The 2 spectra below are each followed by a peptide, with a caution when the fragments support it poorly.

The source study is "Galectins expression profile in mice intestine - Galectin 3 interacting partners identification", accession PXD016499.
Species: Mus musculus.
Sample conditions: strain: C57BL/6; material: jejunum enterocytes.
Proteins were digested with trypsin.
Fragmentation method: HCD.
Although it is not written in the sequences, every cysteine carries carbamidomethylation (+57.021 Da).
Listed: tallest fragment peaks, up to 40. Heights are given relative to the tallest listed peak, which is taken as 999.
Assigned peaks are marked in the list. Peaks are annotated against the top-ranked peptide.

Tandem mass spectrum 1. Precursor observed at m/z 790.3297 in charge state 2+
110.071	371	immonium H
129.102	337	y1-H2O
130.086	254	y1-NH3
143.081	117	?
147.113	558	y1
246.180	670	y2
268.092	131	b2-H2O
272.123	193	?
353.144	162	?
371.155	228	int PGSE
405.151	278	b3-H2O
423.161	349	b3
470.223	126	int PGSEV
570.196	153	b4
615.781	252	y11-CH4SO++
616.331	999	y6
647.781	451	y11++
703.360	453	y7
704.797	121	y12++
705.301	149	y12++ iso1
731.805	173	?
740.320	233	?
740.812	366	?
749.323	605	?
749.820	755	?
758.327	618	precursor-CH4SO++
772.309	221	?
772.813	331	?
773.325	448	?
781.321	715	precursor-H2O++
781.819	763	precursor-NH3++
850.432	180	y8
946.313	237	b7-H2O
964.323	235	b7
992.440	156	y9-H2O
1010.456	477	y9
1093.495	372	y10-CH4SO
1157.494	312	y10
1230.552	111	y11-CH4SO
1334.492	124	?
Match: [Acetyl]-ENHM[Oxidation]CFSPGSEVK [medium, 65%] / something else [very low, 35%]

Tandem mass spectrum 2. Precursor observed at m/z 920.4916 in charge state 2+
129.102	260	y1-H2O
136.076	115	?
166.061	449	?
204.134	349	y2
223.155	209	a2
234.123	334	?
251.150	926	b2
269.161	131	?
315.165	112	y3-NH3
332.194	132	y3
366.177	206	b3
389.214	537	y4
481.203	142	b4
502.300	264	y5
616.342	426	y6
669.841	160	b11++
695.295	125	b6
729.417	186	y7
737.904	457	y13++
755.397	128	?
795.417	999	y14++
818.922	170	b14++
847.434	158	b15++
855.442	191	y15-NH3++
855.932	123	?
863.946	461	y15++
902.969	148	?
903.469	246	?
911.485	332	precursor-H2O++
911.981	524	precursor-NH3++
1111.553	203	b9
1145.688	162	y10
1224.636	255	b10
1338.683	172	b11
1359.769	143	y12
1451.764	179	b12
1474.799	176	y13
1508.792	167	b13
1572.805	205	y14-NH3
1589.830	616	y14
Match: IHN[Deamidated]DVDRFLINLGQGK [high, 99%]